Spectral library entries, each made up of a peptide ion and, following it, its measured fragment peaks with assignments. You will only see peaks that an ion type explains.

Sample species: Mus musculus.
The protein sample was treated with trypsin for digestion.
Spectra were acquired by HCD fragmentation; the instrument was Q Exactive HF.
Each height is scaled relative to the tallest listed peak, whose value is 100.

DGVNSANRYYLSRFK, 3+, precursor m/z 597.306
120.081 Th, 53 [imm(F)]
129.103 Th, 29 [y1-H2O]
130.086 Th, 13 [y1-NH3]
136.076 Th, 23 [imm(Y)]
147.113 Th, 25 [y1]
173.056 Th, 11 [b2]
244.130 Th, 9 [a3]
272.126 Th, 9 [b3]
623.837 Th, 6 [y9++]
650.396 Th, 8 [y5]
659.359 Th, 13 [y10++]
702.874 Th, 42 [y11++]
750.886 Th, 8 [y12-H2O++]
751.385 Th, 32 [y12-NH3++]
759.896 Th, 100 [y12++]
Confidence in the match: high

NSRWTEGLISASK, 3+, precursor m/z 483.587
102.055 Th, 52 [imm(E)]
129.102 Th, 68 [y1-H2O]
130.087 Th, 50 [y1-NH3]
147.113 Th, 94 [y1]
234.145 Th, 41 [y2]
305.183 Th, 27 [y3]
392.214 Th, 100 [y4]
505.299 Th, 75 [y5]
667.860 Th, 18 [y12++]
675.411 Th, 46 [y7]
814.351 Th, 12 [b7-NH3]
831.376 Th, 57 [b7]
944.464 Th, 26 [b8]
Confidence in the match: high